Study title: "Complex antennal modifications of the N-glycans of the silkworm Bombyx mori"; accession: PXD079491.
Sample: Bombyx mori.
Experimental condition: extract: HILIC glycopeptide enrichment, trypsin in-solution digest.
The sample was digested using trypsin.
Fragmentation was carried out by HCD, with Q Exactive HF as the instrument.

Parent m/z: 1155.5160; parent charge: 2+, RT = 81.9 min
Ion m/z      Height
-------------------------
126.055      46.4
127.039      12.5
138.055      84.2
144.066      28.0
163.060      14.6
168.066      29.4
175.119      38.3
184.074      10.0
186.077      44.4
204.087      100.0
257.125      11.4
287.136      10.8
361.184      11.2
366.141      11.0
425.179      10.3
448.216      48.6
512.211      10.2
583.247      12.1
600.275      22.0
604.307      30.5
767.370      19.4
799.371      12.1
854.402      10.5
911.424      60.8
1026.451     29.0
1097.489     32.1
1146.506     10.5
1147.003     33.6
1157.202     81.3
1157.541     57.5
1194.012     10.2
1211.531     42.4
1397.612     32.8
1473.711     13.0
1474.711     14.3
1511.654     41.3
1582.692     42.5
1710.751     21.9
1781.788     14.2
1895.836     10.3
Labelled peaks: {"911.424": "y9", "448.216": "y4", "1582.692": "y15", "1211.531": "y12", "1511.654": "y14", "175.119": "y1", "1147.003": "precursor-NH3^2+", "1397.612": "y13", "1097.489": "y11", "604.307": "y6", "1026.451": "y10", "600.275": "b6", "1710.751": "y16", "767.370": "y7", "1781.788": "y17", "583.247": "b6-NH3", "799.371": "b8", "257.125": "internal QQ", "361.184": "y3", "287.136": "b3", "854.402": "y8", "1146.506": "precursor-H2O^2+", "1895.836": "y18", "512.211": "b5-NH3"}
What it could be:
  SAQQNAQANWNADGSYGVSADR (confident, 99%)
Calculated monoisotopic mass: 2309.0057 Da; Precursor error: +5.1 ppm; Share of listed intensity explained: 52%; Backbone bonds with an ion: 17 of 21; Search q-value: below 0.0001; Observed mass: 2309.017 Da